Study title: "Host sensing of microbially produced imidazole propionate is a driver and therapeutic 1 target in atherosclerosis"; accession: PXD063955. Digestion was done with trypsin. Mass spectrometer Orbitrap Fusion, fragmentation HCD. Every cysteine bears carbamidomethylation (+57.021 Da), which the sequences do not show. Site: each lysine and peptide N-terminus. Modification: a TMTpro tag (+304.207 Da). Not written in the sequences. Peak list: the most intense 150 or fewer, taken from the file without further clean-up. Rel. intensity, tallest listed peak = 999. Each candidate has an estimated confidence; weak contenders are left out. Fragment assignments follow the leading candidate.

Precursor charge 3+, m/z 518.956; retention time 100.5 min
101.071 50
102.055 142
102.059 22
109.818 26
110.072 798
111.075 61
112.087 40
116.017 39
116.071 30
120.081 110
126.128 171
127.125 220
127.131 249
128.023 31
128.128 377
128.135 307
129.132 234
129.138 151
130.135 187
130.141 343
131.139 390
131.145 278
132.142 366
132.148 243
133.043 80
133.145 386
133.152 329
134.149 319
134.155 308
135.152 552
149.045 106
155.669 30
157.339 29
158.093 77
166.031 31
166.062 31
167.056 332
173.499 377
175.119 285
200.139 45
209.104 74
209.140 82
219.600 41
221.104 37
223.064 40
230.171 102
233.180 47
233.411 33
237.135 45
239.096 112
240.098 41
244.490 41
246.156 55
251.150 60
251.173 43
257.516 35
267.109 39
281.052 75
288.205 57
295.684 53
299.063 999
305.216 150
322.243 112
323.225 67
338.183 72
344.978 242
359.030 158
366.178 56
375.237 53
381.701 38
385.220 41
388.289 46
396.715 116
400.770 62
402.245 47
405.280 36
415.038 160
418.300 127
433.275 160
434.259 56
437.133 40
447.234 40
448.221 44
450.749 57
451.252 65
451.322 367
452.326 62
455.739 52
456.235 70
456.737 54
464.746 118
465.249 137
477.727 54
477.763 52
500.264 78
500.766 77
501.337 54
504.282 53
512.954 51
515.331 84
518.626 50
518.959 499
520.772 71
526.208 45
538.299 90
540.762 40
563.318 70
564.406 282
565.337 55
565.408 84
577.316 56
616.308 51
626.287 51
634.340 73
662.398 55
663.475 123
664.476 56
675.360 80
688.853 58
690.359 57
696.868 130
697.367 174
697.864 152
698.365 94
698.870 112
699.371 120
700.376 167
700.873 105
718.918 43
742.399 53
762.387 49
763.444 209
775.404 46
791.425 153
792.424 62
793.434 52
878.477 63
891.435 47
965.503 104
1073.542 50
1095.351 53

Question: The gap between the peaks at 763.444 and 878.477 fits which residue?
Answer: gap=115.033; residue=aspartate (D); residue mass=115.027

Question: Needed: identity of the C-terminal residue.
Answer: Arginine (R)

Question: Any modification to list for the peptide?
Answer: None to report.

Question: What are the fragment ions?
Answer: 175.119 y1 +R, 288.205 y2 +L, 402.245 y3 +N, 515.331 y4 +I, 662.398 y5 +F, 763.444 y6 +T, 878.477 y7 +D, 965.503 y8 +S, 434.259 b1 +E, 295.684 b2++ +R, 396.715 b4++ +SD, 447.234 b5++ +T, 520.772 b6++ +F, 577.316 b7++ +I, 634.340 b8++ +N, 158.093 y1-NH3, 385.220 y3-NH3, 775.404 b4-NH3, 512.954 parent-H2O+++, 518.959 parent+++, 102.055 imm. E, 112.087 imm. R-NH3, 120.081 imm. F, 305.216 whole tag, 126.128 tag reporter, 127.125 tag reporter, 127.131 tag reporter, 128.128 tag reporter, 128.135 tag reporter, 129.132 tag reporter, 129.138 tag reporter, 130.135 tag reporter, 130.141 tag reporter, 131.139 tag reporter, 131.145 tag reporter, 132.142 tag reporter, 132.148 tag reporter, 133.145 tag reporter, 133.152 tag reporter, 134.149 tag reporter, 134.155 tag reporter, 135.152 tag reporter

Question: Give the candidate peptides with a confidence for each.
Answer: ERSDTFINLR (confidence 99%)

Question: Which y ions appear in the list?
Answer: y1, y2, y3, y4, y5, y6, y7 and y8.

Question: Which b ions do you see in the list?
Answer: b1, b2, b4, b5, b6, b7 and b8.

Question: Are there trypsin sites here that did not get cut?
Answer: 1 in total, after R2.